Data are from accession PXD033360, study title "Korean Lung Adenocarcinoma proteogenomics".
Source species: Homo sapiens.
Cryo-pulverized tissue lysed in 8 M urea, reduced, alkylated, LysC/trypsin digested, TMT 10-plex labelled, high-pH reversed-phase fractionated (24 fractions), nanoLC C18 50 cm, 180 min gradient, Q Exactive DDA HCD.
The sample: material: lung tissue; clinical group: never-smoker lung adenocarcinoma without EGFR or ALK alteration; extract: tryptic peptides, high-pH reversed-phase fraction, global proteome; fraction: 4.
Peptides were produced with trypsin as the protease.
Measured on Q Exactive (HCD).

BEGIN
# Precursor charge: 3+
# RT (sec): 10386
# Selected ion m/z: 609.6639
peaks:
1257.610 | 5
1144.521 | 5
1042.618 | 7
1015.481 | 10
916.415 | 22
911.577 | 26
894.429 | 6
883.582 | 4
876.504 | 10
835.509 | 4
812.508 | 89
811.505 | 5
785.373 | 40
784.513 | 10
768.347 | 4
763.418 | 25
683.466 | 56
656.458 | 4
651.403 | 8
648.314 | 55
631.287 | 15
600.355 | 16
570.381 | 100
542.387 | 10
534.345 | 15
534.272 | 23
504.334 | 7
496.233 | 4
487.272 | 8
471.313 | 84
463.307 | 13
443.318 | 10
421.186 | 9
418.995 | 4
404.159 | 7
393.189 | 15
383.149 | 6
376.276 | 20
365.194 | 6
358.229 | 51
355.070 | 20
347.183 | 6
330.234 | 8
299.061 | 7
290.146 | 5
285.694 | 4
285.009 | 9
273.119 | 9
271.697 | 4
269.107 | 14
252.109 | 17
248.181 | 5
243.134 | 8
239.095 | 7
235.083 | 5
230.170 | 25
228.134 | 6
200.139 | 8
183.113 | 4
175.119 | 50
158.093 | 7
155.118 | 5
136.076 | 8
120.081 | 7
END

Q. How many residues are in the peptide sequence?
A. 13 residues in total.

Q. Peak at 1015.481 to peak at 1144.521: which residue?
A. The spacing comes out at 129.040. That corresponds to glutamate (E), residue mass 129.043.

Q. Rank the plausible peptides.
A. [+229.1629]-QLVLEVMHNLMDR
Probability: 99%

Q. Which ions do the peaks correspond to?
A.
y1-NH3: 158.093
y1: 175.119
NL-CO internal: 200.139
NL internal: 228.134
intact tag: 230.170
LE internal: 243.134
HN internal: 252.109
MH internal: 269.107
y2-NH3: 273.119
y2: 290.146
a1: 330.234
b1: 358.229
HNL internal: 365.194
MHN internal: 383.149
y6++: 393.189
y3-NH3: 404.159
y3: 421.186
a2: 443.318
b2: 471.313
MHNL internal: 496.233
y4: 534.272
a3: 542.387
b3: 570.381
y5-NH3: 631.287
y5: 648.314
b4: 683.466
y6-NH3: 768.347
a5: 784.513
y6: 785.373
b5: 812.508
a6: 883.582
b6: 911.577
y7: 916.415
y8: 1015.481
b7: 1042.618
y9: 1144.521
y10: 1257.610

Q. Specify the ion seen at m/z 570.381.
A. Peak m/z 570.381 -> b3: the first 3 residues (QLV), charge 1+.

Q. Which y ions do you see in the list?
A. y1, y2, y3, y4, y5, y6, y7, y8, y9 and y10.

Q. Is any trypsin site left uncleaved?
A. No site was missed.